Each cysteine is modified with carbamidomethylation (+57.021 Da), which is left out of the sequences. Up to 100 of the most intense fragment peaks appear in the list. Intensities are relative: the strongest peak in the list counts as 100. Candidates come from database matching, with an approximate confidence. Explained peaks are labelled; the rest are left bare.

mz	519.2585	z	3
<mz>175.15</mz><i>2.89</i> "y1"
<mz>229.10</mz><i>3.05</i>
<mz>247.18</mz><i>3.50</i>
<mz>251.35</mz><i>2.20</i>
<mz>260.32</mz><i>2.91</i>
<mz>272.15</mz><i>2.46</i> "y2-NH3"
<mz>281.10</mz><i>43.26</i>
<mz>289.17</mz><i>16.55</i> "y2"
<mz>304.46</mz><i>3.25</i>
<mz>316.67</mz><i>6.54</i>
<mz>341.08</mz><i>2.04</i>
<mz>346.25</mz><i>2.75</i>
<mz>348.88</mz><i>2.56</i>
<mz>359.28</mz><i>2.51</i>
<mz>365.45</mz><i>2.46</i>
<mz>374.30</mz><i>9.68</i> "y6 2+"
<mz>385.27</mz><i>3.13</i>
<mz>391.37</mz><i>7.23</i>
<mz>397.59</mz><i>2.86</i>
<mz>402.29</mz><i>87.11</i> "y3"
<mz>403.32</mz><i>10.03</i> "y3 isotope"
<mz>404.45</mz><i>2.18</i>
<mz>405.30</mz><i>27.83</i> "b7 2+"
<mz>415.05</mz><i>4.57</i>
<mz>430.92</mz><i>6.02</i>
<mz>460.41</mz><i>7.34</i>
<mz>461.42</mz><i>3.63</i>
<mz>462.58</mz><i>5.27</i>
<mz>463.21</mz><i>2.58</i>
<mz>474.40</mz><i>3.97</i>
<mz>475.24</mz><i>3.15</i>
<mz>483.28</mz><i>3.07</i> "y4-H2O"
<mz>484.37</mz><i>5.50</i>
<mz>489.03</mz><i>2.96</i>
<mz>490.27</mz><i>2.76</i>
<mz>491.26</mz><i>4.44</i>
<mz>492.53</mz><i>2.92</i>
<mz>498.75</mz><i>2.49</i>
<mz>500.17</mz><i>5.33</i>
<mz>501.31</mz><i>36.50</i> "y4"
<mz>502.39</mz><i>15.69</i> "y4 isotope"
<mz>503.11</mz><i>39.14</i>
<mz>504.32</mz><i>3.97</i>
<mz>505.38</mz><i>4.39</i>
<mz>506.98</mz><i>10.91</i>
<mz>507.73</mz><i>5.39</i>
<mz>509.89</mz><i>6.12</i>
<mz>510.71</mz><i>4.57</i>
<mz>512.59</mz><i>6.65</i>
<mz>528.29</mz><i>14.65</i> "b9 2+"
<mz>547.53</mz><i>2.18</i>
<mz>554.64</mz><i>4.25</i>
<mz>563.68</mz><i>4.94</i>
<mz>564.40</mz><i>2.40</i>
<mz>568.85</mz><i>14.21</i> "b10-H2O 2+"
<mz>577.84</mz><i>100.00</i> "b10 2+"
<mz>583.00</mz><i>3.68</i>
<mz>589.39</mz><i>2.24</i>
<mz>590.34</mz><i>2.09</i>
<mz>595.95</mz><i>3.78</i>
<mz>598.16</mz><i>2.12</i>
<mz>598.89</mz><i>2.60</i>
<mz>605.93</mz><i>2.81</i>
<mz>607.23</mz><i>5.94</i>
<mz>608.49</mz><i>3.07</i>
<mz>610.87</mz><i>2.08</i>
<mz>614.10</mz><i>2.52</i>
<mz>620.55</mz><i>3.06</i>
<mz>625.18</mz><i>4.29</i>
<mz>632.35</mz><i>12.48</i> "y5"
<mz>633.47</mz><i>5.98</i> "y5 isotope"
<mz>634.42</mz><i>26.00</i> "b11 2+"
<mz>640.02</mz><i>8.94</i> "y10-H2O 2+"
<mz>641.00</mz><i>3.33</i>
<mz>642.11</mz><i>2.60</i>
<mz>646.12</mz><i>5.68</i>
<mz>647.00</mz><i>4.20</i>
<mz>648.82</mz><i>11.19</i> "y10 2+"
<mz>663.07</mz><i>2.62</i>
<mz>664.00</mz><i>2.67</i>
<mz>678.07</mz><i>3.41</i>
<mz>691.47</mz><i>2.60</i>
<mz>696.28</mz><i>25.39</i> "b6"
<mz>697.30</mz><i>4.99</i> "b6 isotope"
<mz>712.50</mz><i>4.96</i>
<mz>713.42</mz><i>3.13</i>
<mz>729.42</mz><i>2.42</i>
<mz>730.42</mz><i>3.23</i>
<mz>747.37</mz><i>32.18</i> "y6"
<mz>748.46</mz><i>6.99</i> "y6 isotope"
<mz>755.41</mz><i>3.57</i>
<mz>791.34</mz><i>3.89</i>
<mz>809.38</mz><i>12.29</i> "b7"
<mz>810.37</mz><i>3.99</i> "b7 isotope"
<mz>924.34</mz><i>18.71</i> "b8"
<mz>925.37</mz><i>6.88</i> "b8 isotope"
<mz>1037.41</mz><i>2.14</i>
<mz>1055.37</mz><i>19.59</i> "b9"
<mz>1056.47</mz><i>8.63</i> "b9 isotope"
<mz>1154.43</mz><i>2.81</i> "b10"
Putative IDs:
- TGTYCLIDMVLNR, probability 0.99
Explained intensity: 62%
Order not fixed by the main ion series: T1-T3, Y4-L6

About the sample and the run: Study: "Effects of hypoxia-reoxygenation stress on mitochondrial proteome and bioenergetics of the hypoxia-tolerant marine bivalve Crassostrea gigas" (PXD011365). The sample material stems from Magallana gigas. The proteins were cleaved with trypsin. Fragment tolerance: 0.5 m/z.